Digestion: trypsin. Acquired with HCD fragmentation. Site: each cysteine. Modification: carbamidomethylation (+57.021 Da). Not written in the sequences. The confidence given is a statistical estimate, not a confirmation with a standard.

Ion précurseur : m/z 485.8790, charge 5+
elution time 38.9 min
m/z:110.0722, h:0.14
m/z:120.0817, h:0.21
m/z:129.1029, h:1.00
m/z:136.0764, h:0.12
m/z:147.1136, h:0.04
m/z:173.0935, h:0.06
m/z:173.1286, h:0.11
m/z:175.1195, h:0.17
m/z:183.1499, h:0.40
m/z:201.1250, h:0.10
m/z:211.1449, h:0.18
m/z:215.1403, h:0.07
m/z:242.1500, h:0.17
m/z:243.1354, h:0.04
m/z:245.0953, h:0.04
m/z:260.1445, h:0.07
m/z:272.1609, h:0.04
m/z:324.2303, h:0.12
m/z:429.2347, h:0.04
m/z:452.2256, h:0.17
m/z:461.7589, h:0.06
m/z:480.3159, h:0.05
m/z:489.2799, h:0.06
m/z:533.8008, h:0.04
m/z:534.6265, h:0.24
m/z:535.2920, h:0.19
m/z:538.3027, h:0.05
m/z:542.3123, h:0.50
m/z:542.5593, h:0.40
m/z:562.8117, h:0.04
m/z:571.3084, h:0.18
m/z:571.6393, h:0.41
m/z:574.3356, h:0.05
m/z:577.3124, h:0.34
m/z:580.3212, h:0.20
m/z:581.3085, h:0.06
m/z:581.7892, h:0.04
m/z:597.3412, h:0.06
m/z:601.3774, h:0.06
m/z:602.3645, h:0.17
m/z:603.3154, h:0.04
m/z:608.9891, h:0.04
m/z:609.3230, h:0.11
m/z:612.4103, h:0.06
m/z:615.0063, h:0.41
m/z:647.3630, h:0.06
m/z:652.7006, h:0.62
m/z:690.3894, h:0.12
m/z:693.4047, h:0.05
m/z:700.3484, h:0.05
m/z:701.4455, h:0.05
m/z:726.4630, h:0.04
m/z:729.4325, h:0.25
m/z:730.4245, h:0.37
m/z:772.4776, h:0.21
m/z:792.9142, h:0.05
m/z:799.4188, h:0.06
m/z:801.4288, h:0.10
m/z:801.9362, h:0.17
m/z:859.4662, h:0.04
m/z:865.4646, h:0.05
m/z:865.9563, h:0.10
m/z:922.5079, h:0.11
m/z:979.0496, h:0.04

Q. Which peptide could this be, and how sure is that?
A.
1) MKPILLQGHERSITQIKYNR (confidence 99%)

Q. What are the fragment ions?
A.
- 652.7006: y16+++
- 615.0063: y15+++
- 577.3124: y14+++
- 534.6265: y13+++
- 580.3212: y4
- 452.2256: y3
- 175.1195: y1
- 801.9362: y13++ isotope
- 110.0722: imm H
- 136.0764: imm Y
- 690.3894: y17+++
- 324.2303: PIL internal
- 922.5079: y7
- 801.4288: y13++
- 260.1445: b2
- 461.7589: y7++
- 865.4646: y14++
- 792.9142: y13-NH3++
- 693.4047: y5
- 979.0496: b17-NH3++

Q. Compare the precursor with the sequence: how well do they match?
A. Theoretical m/z 485.8758; mass error +6.7 ppm.

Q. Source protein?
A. Eukaryotic translation initiation factor 3 subunit I (EIF3I, Q13347), residues 1 to 20.